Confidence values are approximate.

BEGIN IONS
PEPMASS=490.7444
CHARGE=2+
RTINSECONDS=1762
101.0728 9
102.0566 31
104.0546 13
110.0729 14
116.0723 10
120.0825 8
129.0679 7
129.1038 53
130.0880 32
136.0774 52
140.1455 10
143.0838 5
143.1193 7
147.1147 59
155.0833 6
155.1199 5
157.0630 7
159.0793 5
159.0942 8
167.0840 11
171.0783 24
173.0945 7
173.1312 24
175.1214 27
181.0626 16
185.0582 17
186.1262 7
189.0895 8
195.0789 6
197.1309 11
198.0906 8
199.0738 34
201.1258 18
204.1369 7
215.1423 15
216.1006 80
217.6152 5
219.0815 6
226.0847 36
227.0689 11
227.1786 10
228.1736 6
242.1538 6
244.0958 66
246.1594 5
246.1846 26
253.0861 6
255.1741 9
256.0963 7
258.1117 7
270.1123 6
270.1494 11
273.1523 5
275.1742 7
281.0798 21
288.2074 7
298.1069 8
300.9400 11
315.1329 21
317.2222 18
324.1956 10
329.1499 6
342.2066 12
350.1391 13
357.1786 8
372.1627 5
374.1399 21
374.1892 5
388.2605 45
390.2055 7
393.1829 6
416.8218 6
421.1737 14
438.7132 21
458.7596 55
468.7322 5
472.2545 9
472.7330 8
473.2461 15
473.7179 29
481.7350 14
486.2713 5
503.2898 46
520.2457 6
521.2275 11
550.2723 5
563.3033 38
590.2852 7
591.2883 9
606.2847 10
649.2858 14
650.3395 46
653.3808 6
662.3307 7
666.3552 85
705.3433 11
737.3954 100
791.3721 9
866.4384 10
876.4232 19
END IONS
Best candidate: NEAYDAAVK
Confidence: firm
Modified residues: none | Molecular formula: C42H65N11O16 | Precursor error: +13.4 ppm | Intensity explained: 48% | Cleavages seen: 8 of 8 | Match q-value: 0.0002 | Source protein: Peptide ABC transporter substrate-binding protein (KIJ07_01280, A0ABS7V131) | Measured neutral mass: 979.474 Da | Residues whose order the peaks leave open: none
Annotation:
147.1147 → y1+
246.1846 → y2+
317.2222 → y3+
388.2605 → y4+
503.2898 → y5+
666.3552 → y6+
737.3954 → y7+
866.4384 → y8+
244.0958 → b2+
315.1329 → b3+
129.1038 → y1-H2O+
130.0880 → y1-NH3+
228.1736 → y2-H2O+
226.0847 → b2-H2O+
227.0689 → b2-NH3+
298.1069 → b3-NH3+
216.1006 → a2+
481.7350 → precursor-H2O++
143.0838 → int AA
242.1538 → int AAV
258.1117 → int DAA
350.1391 → int AYD
357.1786 → int DAAV
102.0566 → immonium E
136.0774 → immonium Y

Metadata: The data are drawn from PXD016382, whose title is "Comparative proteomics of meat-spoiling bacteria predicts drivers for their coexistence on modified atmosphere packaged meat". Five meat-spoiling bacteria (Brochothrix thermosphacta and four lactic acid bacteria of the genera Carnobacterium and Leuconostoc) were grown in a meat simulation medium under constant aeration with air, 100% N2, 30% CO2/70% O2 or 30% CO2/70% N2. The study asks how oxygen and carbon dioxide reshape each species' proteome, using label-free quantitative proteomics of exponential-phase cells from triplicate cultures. Sample conditions: material: bacterial cells; medium: meat simulation medium; time: exponential growth phase. Proteins were digested with trypsin. The fragmentation method was HCD, and the measurements were made on Q Exactive HF-X.